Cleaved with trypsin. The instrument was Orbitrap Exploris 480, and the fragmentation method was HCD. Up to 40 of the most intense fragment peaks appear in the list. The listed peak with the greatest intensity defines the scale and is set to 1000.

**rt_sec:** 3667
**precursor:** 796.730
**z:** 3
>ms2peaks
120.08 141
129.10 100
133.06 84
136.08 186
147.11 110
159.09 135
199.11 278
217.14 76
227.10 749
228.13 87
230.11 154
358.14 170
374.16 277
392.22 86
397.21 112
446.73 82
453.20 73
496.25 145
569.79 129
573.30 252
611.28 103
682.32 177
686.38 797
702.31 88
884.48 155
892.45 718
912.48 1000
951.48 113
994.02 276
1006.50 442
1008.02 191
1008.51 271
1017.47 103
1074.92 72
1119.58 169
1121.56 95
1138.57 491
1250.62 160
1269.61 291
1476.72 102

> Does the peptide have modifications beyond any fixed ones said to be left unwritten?
No, there is none to report.

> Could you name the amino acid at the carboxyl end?
K, lysine.

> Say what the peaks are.
y1-H2O 129.10
imm(Y) 136.08
y1 147.11
imm(W) 159.09
internal PE-CO 199.11
internal PE 227.10
internal IN 228.13
internal PEM 358.14
b7++ 392.22
internal PLAD 397.21
y7++ 446.73
internal PEPE 453.20
y3 496.25
b10++ 569.79
b5 573.30
y4 611.28
y5 682.32
b6 686.38
a8 884.48
y7 892.45
b8 912.48
y8 1006.50
y9 1119.58
b10 1138.57
y10 1250.62
b11 1269.61
y12 1476.72

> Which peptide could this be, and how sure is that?
SSRLEIPEPEMINPLADYWK [firm, 99%]

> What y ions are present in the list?
y1, y3, y4, y5, y7, y8, y9, y10 and y12.

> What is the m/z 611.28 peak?
The identity of the m/z 611.28 peak is y4: the last 4 residues (DYWK), charge 1+.

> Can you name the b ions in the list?
b5, b6, b7, b8, b10 and b11.

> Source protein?
Uncharacterized protein (LOC100305847, C6SWV3, Glycine max), residues 204 to 223 (not unique: other genes encoding it, 1).